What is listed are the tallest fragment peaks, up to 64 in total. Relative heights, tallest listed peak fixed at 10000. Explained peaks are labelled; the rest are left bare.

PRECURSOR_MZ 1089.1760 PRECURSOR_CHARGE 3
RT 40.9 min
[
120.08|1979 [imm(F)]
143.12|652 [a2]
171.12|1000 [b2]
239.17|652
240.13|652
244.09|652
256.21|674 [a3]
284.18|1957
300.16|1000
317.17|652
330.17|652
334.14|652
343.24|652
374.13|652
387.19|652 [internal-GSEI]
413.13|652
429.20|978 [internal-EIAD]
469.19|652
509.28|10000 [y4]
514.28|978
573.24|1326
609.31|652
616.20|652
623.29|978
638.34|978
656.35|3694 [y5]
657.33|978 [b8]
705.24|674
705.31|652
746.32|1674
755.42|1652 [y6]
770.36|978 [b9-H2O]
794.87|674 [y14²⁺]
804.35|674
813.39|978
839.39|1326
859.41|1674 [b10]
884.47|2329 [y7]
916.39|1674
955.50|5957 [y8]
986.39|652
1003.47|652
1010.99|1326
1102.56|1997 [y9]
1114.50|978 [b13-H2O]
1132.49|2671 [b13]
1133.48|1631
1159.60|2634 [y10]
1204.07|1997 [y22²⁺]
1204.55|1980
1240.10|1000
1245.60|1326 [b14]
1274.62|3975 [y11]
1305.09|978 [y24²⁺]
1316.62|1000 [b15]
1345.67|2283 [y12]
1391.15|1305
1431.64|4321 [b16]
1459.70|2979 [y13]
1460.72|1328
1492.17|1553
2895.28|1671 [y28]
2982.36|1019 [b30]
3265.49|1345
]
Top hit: LGLSGGGDMAGSEIADFVENADGFAEVFPQHK (0.99)
PTMs: none | Mass error: +0.9 ppm | Intensity explained: 64% | Bonds covered: 20 of 31 | Observed mass: 3264.506 Da | Order not fixed by the main ion series: L1-G2, L3-S4, G5-D8, M9-A10, G11-E13, F17-V18, P29-Q30, H31-K32

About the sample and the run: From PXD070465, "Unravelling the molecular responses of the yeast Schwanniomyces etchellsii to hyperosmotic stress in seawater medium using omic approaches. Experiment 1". Sample details: organism: Schwanniomyces etchellsii; strain: CECT 11406; material: yeast cells. The protease here was trypsin. The instrument in this experiment was TripleTOF 6600+.